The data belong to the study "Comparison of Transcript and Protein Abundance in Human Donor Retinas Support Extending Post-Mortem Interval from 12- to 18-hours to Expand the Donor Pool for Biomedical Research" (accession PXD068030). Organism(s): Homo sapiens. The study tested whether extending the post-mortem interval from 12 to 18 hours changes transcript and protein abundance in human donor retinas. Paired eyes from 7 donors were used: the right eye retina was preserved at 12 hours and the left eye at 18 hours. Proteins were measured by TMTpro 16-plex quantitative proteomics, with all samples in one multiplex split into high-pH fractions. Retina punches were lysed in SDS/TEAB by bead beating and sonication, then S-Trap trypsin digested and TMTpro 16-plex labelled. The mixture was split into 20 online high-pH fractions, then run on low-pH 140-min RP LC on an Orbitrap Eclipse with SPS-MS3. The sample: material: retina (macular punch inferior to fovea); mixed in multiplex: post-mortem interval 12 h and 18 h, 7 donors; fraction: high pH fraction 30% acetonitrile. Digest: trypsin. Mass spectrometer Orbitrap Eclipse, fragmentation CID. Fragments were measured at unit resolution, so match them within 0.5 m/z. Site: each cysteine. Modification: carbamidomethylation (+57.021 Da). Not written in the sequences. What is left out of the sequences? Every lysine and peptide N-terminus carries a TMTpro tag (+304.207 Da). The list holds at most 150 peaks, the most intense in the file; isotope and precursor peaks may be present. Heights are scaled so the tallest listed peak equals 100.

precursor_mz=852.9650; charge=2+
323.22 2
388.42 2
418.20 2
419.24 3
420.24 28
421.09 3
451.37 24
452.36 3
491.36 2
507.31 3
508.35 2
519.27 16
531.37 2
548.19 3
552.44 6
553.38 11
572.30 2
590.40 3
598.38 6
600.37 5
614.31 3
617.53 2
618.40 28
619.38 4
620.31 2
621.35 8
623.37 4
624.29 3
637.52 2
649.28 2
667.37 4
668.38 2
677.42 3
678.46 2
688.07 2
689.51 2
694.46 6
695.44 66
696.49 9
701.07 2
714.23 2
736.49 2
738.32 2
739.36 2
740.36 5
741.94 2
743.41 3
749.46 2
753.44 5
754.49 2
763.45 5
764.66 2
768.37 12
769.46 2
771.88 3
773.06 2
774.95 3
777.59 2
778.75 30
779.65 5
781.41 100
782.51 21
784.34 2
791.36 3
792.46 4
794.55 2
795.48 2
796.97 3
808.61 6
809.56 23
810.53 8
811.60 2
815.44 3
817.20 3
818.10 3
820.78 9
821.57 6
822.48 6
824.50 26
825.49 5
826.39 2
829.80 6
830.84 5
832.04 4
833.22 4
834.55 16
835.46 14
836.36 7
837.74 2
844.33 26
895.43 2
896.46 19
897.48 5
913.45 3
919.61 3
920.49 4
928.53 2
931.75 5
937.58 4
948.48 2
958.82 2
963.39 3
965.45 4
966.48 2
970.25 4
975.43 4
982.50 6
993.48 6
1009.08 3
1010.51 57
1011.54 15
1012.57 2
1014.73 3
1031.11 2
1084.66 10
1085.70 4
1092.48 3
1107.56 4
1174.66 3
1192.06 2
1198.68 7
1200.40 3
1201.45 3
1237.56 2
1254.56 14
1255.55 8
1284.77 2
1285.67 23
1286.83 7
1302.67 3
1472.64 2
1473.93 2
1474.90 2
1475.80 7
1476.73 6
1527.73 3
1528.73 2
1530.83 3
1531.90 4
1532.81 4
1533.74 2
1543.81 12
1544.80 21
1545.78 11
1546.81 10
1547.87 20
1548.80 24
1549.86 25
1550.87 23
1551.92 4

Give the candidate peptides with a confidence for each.
1. DSNFQNPFK, probability 99%

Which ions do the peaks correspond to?
695.44: y3; 1010.51: b6; 420.24: b1; 451.37: y1; 1285.67: y8; 809.56: y4; 896.46: b5; 1011.54: b6 13C; 1254.56: b8; 768.37: b4; 1084.66: y6; 696.49: y3 13C; 1255.55: b8 13C; 621.35: b3; 810.53: y4 13C; 1198.68: y7; 1286.83: y8 13C; 993.48: b6-NH3; 598.38: y2; 897.48: b5 13C; 792.46: y4-NH3; 1107.56: b7; 1085.70: y6 13C; 937.58: y5; 920.49: y5-NH3; 421.09: b1 13C; 507.31: b2; 677.42: y3-H2O; 452.36: y1 13C; 1237.56: b8-NH3; 769.46: b4 13C

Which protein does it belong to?
Coiled-coil domain-containing protein 134 (CCDC134, Q9H6E4), residues 175 to 183.

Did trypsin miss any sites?
No site was missed.

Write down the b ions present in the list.
b1, b2, b3, b4, b5, b6, b7 and b8.

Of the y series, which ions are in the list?
y1, y2, y3, y4, y5, y6, y7 and y8.